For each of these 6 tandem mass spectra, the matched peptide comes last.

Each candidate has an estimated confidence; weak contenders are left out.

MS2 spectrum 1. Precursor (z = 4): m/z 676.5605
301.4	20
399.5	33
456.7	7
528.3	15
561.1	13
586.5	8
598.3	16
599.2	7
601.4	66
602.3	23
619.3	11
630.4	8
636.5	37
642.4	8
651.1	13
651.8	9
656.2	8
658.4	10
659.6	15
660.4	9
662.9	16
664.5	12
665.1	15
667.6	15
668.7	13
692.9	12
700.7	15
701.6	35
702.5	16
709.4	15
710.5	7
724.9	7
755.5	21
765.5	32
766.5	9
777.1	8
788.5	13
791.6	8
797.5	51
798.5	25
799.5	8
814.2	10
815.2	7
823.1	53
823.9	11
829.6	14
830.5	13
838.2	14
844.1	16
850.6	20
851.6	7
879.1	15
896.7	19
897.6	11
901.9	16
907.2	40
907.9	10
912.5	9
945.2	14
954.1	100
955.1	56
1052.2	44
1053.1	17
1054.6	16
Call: ERDKDPNADMEVEDFDPVPEISR
Probability: 0.99
Peak annotations:
* 601.4 = y(5)
* 301.4 = y(5)++
* 797.5 = y(7)
* 399.5 = y(7)++
* 912.5 = y(8)
* 456.7 = y(8)++
* 700.7 = b(12)++
* 765.5 = b(13)++
* 823.1 = b(14)++
* 896.7 = b(15)++
* 954.1 = b(16)++
* 636.5 = b(16)+++
* 1052.2 = b(18)++
* 777.1 = b(20)+++
* 642.4 = b(11)-H2O++
* 701.6 = y(12)++ or b(18)+++
* 602.3 = y(5) isotope
* 798.5 = y(7) isotope

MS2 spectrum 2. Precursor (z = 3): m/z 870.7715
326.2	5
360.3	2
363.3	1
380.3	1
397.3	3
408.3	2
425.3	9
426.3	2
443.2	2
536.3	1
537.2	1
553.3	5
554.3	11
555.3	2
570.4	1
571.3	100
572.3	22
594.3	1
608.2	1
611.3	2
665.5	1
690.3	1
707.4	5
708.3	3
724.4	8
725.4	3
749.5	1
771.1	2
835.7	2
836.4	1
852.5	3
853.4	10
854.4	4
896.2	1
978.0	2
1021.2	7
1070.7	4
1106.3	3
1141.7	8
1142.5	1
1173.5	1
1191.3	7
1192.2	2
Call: TQVAAVSYSNFIRPEFQFNTYK
Probability: 0.90
Peak annotations:
* 852.5 = y(13)++
* 1021.2 = y(16)++
* 1070.7 = y(17)++
* 1106.3 = y(18)++
* 1141.7 = y(19)++
* 1191.3 = y(20)++
* 553.3 = b(6)-NH3

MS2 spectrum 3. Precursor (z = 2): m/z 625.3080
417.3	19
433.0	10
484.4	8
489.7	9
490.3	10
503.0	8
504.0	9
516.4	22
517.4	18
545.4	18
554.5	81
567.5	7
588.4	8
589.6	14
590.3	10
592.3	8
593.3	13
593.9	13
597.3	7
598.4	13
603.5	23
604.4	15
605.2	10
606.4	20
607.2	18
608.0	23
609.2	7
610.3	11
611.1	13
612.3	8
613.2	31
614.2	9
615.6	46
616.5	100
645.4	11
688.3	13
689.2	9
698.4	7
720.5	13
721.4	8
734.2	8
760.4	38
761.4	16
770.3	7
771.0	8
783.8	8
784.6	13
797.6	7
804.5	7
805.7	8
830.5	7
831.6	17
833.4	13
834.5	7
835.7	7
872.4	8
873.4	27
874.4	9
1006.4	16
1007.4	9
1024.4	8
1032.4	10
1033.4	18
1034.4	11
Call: AASM[+15.9949]IDEVLER
Probability: 0.99
Peak annotations:
* 417.3 = y(3)
* 516.4 = y(4)
* 645.4 = y(5)
* 760.4 = y(6)
* 873.4 = y(7)
* 554.5 = y(9)++
* 490.3 = b(5)
* 734.2 = b(7)
* 833.4 = b(8)
* 616.5 = p-H2O++
* 761.4 = y(6) isotope
* 834.5 = b(8) isotope
* 874.4 = y(7) isotope

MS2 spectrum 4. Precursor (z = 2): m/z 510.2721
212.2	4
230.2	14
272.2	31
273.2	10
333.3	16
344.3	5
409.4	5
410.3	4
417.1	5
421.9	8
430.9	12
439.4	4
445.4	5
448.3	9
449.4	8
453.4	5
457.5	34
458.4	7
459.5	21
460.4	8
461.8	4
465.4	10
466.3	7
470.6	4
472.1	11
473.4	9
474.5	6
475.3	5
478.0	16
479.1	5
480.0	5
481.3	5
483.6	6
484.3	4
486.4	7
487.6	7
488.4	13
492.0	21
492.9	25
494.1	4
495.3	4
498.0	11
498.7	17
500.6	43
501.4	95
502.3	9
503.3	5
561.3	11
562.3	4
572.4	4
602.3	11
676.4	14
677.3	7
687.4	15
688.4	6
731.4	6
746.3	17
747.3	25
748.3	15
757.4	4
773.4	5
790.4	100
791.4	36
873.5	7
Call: TKNDIDSVK
Probability: 0.99
Protein match: Protein tweety homolog (CGI_10028744, K1RAS0)
Peak annotations:
* 333.3 = y(3)
* 448.3 = y(4)
* 561.3 = y(5)
* 676.4 = y(6)
* 790.4 = y(7)
* 230.2 = b(2)
* 344.3 = b(3)
* 572.4 = b(5)
* 687.4 = b(6)
* 873.5 = b(8)
* 272.2 = y(5)-H2O++
* 773.4 = y(7)-NH3
* 212.2 = b(2)-H2O
* 757.4 = b(7)-NH3
* 501.4 = p-H2O++
* 562.3 = y(5) isotope
* 677.3 = y(6) isotope
* 688.4 = b(6) isotope
* 791.4 = y(7) isotope

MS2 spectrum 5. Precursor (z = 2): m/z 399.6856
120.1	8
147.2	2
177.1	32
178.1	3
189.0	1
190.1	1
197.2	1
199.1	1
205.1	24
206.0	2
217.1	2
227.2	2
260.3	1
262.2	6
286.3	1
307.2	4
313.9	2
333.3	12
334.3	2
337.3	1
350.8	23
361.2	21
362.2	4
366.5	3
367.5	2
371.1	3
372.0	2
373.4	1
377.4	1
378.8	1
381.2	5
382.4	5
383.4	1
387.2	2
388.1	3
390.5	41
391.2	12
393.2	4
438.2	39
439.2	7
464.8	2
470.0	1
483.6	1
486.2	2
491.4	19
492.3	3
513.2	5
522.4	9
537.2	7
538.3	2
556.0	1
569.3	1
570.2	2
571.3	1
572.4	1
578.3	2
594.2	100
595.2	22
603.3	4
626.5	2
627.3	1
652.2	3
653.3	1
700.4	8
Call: GFGVMC[+57.0215]K
Probability: 0.99
Peak annotations:
* 147.2 = y(1)
* 307.2 = y(2)
* 438.2 = y(3)
* 537.2 = y(4)
* 594.2 = y(5)
* 205.1 = b(2)
* 262.2 = b(3)
* 361.2 = b(4)
* 652.2 = b(6)
* 177.1 = a(2)
* 333.3 = a(4)
* 390.5 = p-H2O++
* 120.1 = F immonium
* 362.2 = b(4) isotope
* 439.2 = y(3) isotope
* 538.3 = y(4) isotope
* 595.2 = y(5) isotope
* 653.3 = b(6) isotope

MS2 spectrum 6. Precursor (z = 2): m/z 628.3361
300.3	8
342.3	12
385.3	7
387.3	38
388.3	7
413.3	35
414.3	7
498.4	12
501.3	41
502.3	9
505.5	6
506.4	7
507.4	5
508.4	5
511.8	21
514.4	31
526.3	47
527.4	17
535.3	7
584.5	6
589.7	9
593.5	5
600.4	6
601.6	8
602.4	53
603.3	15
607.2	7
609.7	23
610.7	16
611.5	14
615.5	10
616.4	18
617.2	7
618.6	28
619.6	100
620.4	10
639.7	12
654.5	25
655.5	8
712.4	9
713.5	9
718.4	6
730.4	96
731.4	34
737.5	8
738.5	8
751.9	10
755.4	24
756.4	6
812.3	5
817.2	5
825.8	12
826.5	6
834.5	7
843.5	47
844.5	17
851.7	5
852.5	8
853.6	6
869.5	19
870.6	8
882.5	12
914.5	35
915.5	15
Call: LDIAIQTNPDR
Probability: 0.99
Peak annotations:
* 387.3 = y(3)
* 501.3 = y(4)
* 602.4 = y(5)
* 730.4 = y(6)
* 843.5 = y(7)
* 914.5 = y(8)
* 514.4 = y(9)++
* 342.3 = b(3)
* 413.3 = b(4)
* 526.3 = b(5)
* 654.5 = b(6)
* 755.4 = b(7)
* 869.5 = b(8)
* 712.4 = y(6)-H2O
* 826.5 = y(7)-NH3
* 508.4 = b(5)-H2O
* 737.5 = b(7)-H2O
* 851.7 = b(8)-H2O
* 852.5 = b(8)-NH3
* 385.3 = a(4)
* 498.4 = a(5)
* 619.6 = p-H2O++
* 388.3 = y(3) isotope
* 414.3 = b(4) isotope
* 502.3 = y(4) isotope
* 527.4 = b(5) isotope
* 603.3 = y(5) isotope
* 655.5 = b(6) isotope
* 731.4 = y(6) isotope
* 756.4 = b(7) isotope
* 844.5 = y(7) isotope
* 870.6 = b(8) isotope
* 915.5 = y(8) isotope

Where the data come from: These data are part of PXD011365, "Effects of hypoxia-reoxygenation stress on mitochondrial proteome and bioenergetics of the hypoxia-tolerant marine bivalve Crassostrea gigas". Taxonomy: Magallana gigas. Digestion: trypsin. Fragment m/z values are accurate only to about 0.5.